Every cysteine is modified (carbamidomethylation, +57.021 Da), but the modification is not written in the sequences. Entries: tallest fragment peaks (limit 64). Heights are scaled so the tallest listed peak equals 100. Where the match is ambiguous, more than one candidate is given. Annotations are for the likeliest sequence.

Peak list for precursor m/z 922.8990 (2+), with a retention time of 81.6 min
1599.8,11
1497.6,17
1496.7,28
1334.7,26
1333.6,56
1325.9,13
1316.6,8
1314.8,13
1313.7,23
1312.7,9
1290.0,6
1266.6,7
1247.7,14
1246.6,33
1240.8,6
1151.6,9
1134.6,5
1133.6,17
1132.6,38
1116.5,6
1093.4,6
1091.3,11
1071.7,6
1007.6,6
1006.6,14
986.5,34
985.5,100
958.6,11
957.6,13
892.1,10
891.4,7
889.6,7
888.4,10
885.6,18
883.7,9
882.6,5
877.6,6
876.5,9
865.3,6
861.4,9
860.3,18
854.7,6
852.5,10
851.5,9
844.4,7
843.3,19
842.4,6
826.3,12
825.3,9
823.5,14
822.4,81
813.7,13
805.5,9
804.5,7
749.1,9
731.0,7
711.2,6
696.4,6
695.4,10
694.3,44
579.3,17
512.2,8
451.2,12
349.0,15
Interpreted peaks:
  451.2 y3 +FER
  579.3 y4 +Q
  694.3 y5 +D
  822.4 y6 +Q
  985.5 y7 +Y
  1132.6 y8 +F
  1246.6 y9 +N
  1333.6 y10 +S
  1496.7 y11 +Y
  749.1 y11 2+
  512.2 b4
  860.3 b7 +SNF
  1151.6 b9 +YQ
  1266.6 b10 +D
  804.5 y6-H2O
  1316.6 y10-NH3
  842.4 b7-H2O
  843.3 b7-NH3
  823.5 y6 13C
  844.4 b7-NH3 13C
  861.4 b7 13C
  986.5 y7 13C
  1133.6 y8 13C
  1247.7 y9 13C
  1334.7 y10 13C
  1497.6 y11 13C
Plausible peptides:
- NSFYSNFYQDQFER (prob. 0.99)
Precursor error: +1.8 ppm
Intensity explained: 64%
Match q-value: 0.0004
Protein match: ATPase dynein-related AAA domain-containing protein (mhp696, Q5ZZL2)
Species: Mesomycoplasma hyopneumoniae
Neutral mass: 1843.783 Da
Specificity: one end was not made by the enzyme
Order not fixed by the main ion series: N1-F3, F12-R14

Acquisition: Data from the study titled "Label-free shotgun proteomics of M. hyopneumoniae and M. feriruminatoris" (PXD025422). The study covers Mesomycoplasma hyopneumoniae 232 and Mycoplasma feriruminatoris. Sample conditions: strain: 232; material: cells; medium: Hayflick medium without glucose with 0.5% sodium pyruvate; time: 48 h growth. Digestion protease: trypsin. Setup: LTQ Orbitrap Velos, CID. Fragment m/z values are accurate only to about 0.5.